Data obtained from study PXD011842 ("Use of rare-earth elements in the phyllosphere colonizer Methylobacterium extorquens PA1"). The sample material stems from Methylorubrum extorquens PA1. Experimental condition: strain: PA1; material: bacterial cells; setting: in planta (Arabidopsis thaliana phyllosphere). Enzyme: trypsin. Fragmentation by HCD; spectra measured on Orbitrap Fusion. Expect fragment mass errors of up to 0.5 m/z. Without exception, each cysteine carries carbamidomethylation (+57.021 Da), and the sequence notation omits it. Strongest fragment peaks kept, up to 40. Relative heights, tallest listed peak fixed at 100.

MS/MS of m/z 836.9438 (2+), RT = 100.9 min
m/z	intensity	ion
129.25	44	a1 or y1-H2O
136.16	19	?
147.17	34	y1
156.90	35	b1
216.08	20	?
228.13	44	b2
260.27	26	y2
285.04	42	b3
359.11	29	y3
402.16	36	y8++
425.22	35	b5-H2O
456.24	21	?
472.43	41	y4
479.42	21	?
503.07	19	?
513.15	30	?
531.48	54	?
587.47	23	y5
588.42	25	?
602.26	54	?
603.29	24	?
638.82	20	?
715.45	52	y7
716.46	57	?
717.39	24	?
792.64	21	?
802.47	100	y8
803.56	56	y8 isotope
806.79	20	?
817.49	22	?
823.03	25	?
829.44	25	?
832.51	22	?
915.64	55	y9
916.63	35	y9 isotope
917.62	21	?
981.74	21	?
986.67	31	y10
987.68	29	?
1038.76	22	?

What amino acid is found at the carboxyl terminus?
K, that is, lysine.

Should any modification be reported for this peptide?
Affirmative: carbamylation on the N-terminus.

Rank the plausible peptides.
(+43.01)-IAGSADEALSGADLVLK - good

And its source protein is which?
NAD(P) transhydrogenase subunit alpha part 1 (KEC54_15500, A0AAX3WBF7), residues 57 to 73.

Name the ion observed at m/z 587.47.
The signal at m/z 587.47 corresponds to y5, namely the last 5 residues (DLVLK), charge 1+.

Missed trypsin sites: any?
Missed cleavages: none.